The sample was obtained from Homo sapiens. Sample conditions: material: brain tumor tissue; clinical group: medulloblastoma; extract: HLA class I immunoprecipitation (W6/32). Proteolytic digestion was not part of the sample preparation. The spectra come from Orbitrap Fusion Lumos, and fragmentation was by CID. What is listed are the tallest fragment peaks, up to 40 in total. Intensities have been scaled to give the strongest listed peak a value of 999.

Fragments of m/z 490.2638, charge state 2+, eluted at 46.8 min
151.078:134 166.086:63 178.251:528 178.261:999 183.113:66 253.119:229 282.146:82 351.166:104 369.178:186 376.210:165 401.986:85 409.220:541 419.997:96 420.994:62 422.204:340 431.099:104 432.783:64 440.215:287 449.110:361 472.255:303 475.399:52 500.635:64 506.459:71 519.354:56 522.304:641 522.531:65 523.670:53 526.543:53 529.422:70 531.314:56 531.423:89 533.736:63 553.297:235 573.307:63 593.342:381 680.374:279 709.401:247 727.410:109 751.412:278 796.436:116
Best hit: EVASALRSF
Reliability: confident, 99%
Also possible: none found
PTMs: none | Molecular formula: C43H70N12O14 | Neutral mass: 978.513 Da
Peak annotations: 166.086 is y1, 253.119 is y2, 409.220 is y3, 522.304 is y4, 593.342 is y5, 680.374 is y6, 751.412 is y7, 376.210 is y7²⁺, 727.410 is b7, 282.146 is b3-H2O, 369.178 is b4-H2O, 440.215 is b5-H2O, 553.297 is b6-H2O, 709.401 is b7-H2O, 796.436 is b8-H2O